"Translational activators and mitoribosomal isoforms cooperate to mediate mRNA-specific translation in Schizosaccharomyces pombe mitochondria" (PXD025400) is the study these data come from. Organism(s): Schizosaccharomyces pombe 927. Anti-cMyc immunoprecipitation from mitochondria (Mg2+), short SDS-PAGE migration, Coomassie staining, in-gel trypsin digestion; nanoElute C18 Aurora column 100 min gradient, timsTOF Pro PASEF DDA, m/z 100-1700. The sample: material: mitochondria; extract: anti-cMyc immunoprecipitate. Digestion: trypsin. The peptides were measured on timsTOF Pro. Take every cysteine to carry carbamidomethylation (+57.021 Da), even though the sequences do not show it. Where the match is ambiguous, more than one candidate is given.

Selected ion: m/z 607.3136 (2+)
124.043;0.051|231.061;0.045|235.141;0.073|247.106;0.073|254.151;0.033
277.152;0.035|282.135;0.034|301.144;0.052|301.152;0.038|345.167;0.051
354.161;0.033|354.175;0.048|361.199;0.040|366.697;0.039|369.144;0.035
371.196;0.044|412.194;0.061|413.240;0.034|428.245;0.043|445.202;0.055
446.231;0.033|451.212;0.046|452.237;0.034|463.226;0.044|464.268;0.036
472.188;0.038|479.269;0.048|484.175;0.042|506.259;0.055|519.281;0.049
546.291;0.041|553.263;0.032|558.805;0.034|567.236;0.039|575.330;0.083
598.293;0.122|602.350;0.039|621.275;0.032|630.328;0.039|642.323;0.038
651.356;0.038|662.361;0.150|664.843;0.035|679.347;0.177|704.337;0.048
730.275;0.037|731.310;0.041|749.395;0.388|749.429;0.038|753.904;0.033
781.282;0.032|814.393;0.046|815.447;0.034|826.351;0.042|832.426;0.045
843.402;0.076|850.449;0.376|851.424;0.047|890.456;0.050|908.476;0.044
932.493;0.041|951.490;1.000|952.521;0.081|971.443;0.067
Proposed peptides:
1) YVTTSSTIWR | 0.99
Elemental formula: C55H84N14O17 | Theoretical neutral mass: 1212.6139 Da | Error: -1.0 ppm | Matched intensity: 43% | Bonds covered: 6 of 9 | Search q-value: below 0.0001 | From protein: Eukaryotic translation initiation factor 3 subunit B (SPAC25G10.08, Q10425) | Protein's organism: Schizosaccharomyces pombe
Marked peaks:
361.199: y2
575.330: y4
662.361: y5
749.395: y6
832.426: y7-H2O
850.449: y7
951.490: y8